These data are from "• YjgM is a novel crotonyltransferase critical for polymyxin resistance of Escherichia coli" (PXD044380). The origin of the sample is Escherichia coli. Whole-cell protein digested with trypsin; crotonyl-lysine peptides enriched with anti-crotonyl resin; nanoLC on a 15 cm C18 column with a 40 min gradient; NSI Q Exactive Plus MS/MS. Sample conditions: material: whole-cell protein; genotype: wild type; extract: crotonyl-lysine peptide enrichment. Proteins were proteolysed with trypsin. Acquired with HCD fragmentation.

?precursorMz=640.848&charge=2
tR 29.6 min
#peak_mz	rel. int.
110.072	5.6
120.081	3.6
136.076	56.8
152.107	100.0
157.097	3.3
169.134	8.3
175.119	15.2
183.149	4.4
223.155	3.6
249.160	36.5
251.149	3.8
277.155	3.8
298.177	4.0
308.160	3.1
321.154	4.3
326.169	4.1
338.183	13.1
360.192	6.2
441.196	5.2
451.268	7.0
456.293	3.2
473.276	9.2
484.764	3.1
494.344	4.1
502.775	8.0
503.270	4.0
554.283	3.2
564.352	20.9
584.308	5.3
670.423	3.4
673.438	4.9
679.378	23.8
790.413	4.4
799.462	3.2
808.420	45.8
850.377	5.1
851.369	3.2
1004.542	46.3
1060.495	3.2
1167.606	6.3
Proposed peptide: LYK[Crotonyl]EDLIYR [99%]
Mods: crotonylation on K3
Chemical formula: C61H93N13O17
Monoisotopic mass: 1279.6812 Da
Share of listed intensity explained: 66%
Bonds covered: 8 of 8
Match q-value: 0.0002
Protein match: Valine--tRNA ligase (valS, Q8XCB3)
Protein positions: 160-168
Organism: Escherichia coli
Order taken from the database: none
Peak labels: imm Y = 136.076, y7 = 1004.542, y6 = 808.420, a2 = 249.160, y5 = 679.378, y4 = 564.352, y1 = 175.119, y2 = 338.183, b3 = 473.276, y7²⁺ = 502.775, y3 = 451.268, y8 = 1167.606, internal-YK[Crotonyl] = 360.192, y8²⁺ = 584.308, internal-K[Crotonyl]ED = 441.196, y6-H2O = 790.413, y2-NH3 = 321.154, internal-K[Crotonyl]E = 326.169, internal-K[Crotonyl]E-CO = 298.177, b2 = 277.155, internal-K[Crotonyl]EDL = 554.283, internal-K[Crotonyl]E-H2O = 308.160